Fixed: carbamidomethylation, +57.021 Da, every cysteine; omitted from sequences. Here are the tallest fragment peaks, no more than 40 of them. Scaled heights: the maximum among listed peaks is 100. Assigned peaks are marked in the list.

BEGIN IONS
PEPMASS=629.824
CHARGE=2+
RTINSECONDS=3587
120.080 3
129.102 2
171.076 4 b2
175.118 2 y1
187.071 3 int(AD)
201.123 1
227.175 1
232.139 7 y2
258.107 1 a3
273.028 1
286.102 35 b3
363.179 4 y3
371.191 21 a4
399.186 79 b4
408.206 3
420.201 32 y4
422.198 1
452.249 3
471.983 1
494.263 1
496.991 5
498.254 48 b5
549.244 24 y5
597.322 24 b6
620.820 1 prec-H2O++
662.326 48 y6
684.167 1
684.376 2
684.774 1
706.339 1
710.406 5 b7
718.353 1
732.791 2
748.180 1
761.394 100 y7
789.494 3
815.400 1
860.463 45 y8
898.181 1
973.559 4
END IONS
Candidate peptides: {"[Acetyl]-GADLVVIEGMGR": "99%"}
Theoretical neutral mass: 1257.6387 Da | Share of listed intensity explained: 92% | Bond coverage: 10 of 11 | From protein: 4'-phosphopantetheine phosphatase (PANK4, Q9NVE7) | Location: 717-728 | Organism: Homo sapiens | Residues whose order the peaks leave open: G1-A2

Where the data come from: Taxonomy: Homo sapiens. Digestion: trypsin. Ion dissociation was performed by HCD.